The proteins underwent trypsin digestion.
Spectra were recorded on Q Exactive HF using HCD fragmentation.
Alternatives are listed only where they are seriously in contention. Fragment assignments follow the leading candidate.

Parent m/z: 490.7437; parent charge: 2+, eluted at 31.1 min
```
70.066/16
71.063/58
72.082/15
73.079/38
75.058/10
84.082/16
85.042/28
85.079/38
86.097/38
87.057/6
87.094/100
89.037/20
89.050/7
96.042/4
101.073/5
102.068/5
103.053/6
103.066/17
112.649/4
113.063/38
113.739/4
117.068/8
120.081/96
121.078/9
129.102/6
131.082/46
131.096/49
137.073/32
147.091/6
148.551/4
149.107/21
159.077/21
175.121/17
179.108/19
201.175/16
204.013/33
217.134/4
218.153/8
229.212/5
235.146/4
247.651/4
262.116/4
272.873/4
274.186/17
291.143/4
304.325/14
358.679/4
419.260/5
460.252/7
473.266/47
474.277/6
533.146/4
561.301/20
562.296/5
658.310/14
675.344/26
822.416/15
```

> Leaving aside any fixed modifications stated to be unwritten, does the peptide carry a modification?
Negative.

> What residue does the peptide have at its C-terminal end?
Arginine [R].

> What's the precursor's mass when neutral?
The value is 979.473 Da, the product of (m/z − 1.00728) and 2.

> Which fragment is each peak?
175.121 -> y1, 274.186 -> y2, 460.252 -> y4, 561.301 -> y5, 675.344 -> y6, 822.416 -> y7, 159.077 -> b2, 658.310 -> y6-NH3, 131.082 -> a2, 72.082 -> imm(V), 87.057 -> imm(N), 120.081 -> imm(F)

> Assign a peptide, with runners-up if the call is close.
SAFNTGEVR [0.99]

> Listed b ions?
b2.

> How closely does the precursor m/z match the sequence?
Calculated m/z 490.7434 implies an error of +0.5 ppm.